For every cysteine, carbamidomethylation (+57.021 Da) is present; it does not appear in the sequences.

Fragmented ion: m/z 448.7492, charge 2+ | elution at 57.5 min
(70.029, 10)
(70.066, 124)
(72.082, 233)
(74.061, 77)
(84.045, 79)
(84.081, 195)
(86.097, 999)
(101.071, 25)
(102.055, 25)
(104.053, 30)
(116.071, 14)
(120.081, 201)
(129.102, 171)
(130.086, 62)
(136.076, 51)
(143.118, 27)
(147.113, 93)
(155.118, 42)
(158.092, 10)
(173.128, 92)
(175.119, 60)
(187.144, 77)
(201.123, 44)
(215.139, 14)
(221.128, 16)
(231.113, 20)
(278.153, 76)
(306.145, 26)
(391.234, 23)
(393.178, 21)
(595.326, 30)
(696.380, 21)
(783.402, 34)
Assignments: {"y1": 147.11, "y2": 278.15, "y3": 391.23, "y5": 595.33, "y6": 696.38, "y7": 783.40, "b2": 201.12, "y1-H2O": 129.10, "y1-NH3": 130.09, "a2": 173.13, "int TFG": 306.15, "int STFG": 393.18, "Imm-T": 74.06, "Imm-K-NH3": 84.08, "Imm-L/I": 86.10, "Imm-M": 104.05, "Imm-F": 120.08}
Candidate peptides:
1. LSTFGLMK, probability 99%
Modifications: none
Monoisotopic mass: 895.4837 Da
Error: +0.1 ppm
Backbone bonds with an ion: 6 of 7
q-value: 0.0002
Residues the ladder does not order: F4-G5

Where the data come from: Species: Arabidopsis thaliana. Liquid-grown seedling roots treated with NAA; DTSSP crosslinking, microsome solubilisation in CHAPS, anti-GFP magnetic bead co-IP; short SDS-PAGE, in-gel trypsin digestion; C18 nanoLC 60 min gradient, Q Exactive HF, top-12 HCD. Digestion of the proteins employed trypsin.